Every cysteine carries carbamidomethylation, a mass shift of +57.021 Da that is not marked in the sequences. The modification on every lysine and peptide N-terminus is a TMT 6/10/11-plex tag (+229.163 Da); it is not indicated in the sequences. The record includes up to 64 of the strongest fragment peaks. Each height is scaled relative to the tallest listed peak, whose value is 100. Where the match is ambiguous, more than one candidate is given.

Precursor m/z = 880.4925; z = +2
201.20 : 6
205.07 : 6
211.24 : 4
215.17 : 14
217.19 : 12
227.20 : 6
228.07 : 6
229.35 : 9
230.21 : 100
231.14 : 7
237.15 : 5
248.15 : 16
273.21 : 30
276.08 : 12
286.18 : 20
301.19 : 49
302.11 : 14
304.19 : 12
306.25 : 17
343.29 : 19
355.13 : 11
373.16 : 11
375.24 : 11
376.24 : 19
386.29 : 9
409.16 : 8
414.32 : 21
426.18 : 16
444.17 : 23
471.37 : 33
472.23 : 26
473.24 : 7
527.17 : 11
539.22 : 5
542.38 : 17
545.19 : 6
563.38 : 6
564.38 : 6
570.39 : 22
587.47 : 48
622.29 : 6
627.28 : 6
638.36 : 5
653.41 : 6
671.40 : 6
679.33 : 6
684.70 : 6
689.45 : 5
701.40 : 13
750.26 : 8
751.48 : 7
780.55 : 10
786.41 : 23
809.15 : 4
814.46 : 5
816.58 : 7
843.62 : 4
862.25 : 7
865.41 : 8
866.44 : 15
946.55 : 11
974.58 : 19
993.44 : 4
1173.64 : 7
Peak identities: {"a(1)": 273.21, "b(1)": 301.19, "y(1)": 376.24, "a(2)": 386.29, "b(2)": 414.32, "b(3)": 471.37, "a(4)": 542.38, "y(7)^2": 545.19, "b(4)": 570.39, "y(3)": 587.47, "b(5)-18": 653.41, "b(5)": 671.40, "y(4)": 701.40, "b(6)": 786.41, "y(5)": 814.46, "b(7)": 946.55, "y(6)": 974.58, "b(9)": 1173.64}
Peptide: ALGVTDCLNPNK
Chance of being right: 0.99
Modified residues: only the fixed ones
Elemental formula: C70[13C]8H132N18[15N]2O23S
Calculated monoisotopic mass: 1758.9704 Da
Observed mass: 1758.970 Da
Residues the ladder does not order: P10-N11

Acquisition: The sample under study is from Mus musculus. The digest was prepared with trypsin. These spectra were measured on Orbitrap Eclipse. Fragment masses are of low resolution, good to about 0.5 m/z.